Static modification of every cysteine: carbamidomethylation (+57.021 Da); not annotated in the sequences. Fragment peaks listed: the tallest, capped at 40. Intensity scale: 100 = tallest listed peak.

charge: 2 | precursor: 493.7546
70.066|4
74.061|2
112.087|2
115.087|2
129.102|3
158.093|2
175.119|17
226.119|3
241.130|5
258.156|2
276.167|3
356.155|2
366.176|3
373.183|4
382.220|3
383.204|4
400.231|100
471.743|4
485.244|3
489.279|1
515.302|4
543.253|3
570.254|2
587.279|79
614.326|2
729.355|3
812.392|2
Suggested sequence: TRDVDPQR (prob. 0.99)
PTMs: none | Molecular formula: C39H67N15O15 | Theoretical neutral mass: 985.4941 Da | Precursor mass error: +0.5 ppm | Explained intensity: 91% | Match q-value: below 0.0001 | Observed mass: 985.495 Da | Order not fixed by the main ion series: T1-R2, V4-D5, P6-Q7
Peak annotations: 70.07 Imm-P, 74.06 a(1), 112.09 Imm-R-NH3, 158.09 y(1)-NH3, 175.12 y(1), 226.12 PQ internal, 241.13 b(2)-NH3, 258.16 b(2), 356.16 b(3)-NH3, 373.18 b(3), 382.22 y(3)-H2O, 383.20 y(3)-NH3, 400.23 y(3), 485.24 p-NH3 2+, 570.25 b(5)-NH3, 587.28 b(5), 614.33 y(5), 729.36 y(6), 812.39 b(7)

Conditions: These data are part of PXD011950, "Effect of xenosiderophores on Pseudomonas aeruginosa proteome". Species sampled: Pseudomonas aeruginosa PAO1. Experimental condition: strain: PAO1; material: cell lysate; medium: iron-starvation medium. The proteins underwent trypsin digestion. Acquired on Q Exactive.